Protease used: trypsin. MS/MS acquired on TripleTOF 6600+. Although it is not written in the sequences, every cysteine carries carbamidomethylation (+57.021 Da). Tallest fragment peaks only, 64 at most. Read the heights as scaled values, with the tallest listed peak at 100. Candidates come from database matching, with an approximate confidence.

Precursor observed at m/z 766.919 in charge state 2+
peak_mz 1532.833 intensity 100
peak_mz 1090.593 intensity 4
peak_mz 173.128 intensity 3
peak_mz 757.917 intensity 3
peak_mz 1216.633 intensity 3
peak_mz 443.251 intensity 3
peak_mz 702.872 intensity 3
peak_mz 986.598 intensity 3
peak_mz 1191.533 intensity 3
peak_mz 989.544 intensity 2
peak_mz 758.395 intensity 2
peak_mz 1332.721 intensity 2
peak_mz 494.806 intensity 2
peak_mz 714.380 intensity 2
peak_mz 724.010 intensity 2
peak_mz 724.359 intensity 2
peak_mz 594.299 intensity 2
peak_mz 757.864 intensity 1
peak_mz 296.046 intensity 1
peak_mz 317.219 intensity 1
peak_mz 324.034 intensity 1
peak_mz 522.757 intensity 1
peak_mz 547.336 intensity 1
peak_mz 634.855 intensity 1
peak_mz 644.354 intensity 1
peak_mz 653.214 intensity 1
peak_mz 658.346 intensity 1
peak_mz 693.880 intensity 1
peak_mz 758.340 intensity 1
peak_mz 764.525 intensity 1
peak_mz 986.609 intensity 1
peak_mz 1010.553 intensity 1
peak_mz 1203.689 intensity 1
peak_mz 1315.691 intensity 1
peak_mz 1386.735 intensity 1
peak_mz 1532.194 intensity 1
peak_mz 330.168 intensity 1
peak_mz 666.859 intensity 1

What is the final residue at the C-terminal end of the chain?
Lysine, i.e. K.

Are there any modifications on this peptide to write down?
Modifications to report: none.

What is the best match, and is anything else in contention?
SIEITSGERKDVAK (prob. 99%)

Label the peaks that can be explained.
173.13 -> a2 | 317.22 -> y3 | 330.17 -> b3 | 443.25 -> b4 | 658.35 -> b12^2 | 666.86 -> y12^2 | 693.88 -> b13^2 | 757.92 -> parent-H2O^2 | 758.40 -> parent-NH3^2 | 989.54 -> y9 | 1090.59 -> y10 | 1203.69 -> y11 | 1216.63 -> b11 | 1315.69 -> b12 | 1332.72 -> y12 | 1386.74 -> b13 | 1532.83 -> parent